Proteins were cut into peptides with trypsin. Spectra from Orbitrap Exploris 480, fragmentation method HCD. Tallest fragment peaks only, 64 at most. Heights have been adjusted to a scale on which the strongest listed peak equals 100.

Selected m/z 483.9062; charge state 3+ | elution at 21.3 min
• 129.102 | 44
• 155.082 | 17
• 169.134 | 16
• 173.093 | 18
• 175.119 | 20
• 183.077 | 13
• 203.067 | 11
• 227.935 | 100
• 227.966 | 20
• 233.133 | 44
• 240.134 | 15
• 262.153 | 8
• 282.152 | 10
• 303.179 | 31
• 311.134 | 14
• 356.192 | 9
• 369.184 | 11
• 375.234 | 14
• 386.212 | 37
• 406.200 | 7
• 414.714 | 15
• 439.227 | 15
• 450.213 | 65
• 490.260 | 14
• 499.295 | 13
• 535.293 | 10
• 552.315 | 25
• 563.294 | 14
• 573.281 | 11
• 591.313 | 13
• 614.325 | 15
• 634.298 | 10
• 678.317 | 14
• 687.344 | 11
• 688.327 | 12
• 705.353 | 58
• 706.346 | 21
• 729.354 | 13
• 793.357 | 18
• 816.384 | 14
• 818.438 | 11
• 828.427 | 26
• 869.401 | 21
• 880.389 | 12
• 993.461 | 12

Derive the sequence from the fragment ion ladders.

Precursor m/z 483.9062, charge 3+, neutral mass 1448.697 Da.

y ladder, starting at 19.018 for water plus a proton, read from the C-terminus:
y1 175.119: +156.101 = R
y2 303.179: +128.060 = Q
y3 450.213: +147.034 = M(+15.99)
y4 563.294: +113.081 = L/I
y5 678.317: +115.023 = D
y6 793.357: +115.040 = D
y7 880.389: +87.032 = S
y8 993.461: +113.072 = L/I
Beyond the last y ion, up to the whole peptide (MH+): 456.24 = unidentified residues

So far the sequence reads [456.24 Da]LSDDLM[Oxidation]QR, with masses in place of the unread parts. L is written for L/I.

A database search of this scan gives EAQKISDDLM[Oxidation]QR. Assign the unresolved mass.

456.24 Da is EAQK, whose residues add up to 456.233.
Total: 1448.693 Da calculated, 1448.697 Da from the precursor.

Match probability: 0.99
Explained peaks: y3 = 450.213 | y3-CH4SO = 386.212 | y2 = 303.179 | b5-H2O = 552.315 | b8-H2O = 869.401 | y1 = 175.119 | a2 = 173.093 | y6 = 793.357 | y5-CH4SO = 614.325 | b4-H2O = 439.227 | b3-H2O = 311.134 | y4 = 563.294 | y7-CH4SO = 816.384 | y5 = 678.317 | b2-H2O = 183.077 | y6-CH4SO = 729.354 | y4-CH4SO = 499.295 | y7 = 880.389 | y8 = 993.461 | y4(2+) = 282.152
Probably mixed in: M[Oxidation]INTDLSR, 2+, precursor 483.24. Ions: y2 = 262.153 | y3 = 375.234 | y4 = 490.260 | y5 = 591.313 | y6 = 705.353 | y7 = 818.438